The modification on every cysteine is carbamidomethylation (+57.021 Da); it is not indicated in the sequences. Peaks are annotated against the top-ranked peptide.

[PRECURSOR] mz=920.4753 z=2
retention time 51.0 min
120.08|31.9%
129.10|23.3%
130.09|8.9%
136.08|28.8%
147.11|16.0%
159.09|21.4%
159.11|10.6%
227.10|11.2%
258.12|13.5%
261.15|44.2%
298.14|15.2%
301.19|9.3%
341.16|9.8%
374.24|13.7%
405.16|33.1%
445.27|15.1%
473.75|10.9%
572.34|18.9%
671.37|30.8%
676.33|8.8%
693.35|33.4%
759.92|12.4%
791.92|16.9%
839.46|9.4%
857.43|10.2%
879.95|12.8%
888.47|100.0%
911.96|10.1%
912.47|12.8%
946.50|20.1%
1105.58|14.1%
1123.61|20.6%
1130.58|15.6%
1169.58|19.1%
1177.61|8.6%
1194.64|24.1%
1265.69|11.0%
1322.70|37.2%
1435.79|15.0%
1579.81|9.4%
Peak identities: y1 +K (147.11); y2 +N (261.15); y3 +L (374.24); y4 +A (445.27); y6 +PE(na) (693.35); y10 (1123.61); y11 +A (1194.64); y12 +A (1265.69); y13 +G (1322.70); y14 +L (1435.79); y15²⁺ +M(ox) (791.92); b2 +WA (258.12); b3 +M(ox) (405.16); b15 (1579.81); y1-H2O (129.10); y1-NH3 (130.09); y6-NH3 (676.33); y11-NH3 (1177.61); y15-CH4SO²⁺ (759.92); b3-CH4SO (341.16); b9-CH4SO (857.43); precursor-CH4SO²⁺ (888.47); precursor-NH3²⁺ (911.96); F immonium (120.08); W immonium (159.09); precursor-NH3²⁺ M+1 (912.47)
Sequence: WAM(ox)LGAAGFIIPEALNK + a sodium ion in place of a proton (+21.982 Da) (site open) [good]

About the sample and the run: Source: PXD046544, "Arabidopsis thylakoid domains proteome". The specimen is from Arabidopsis thaliana. The study maps the protein composition of thylakoid membrane domains (grana, grana margins or connecting domain, curvature, stroma lamellae) in Arabidopsis. Thylakoids were fractionated by digitonin solubilisation and differential centrifugation, and fractions were analysed by shotgun proteomics. The two runs here are a grana and a stroma lamellae fraction. Conditions of this sample: strain: Col-0; genotype: wild type; material: thylakoid grana fraction. Digestion protease: trypsin. Fragmentation was carried out by HCD, with Q Exactive as the instrument.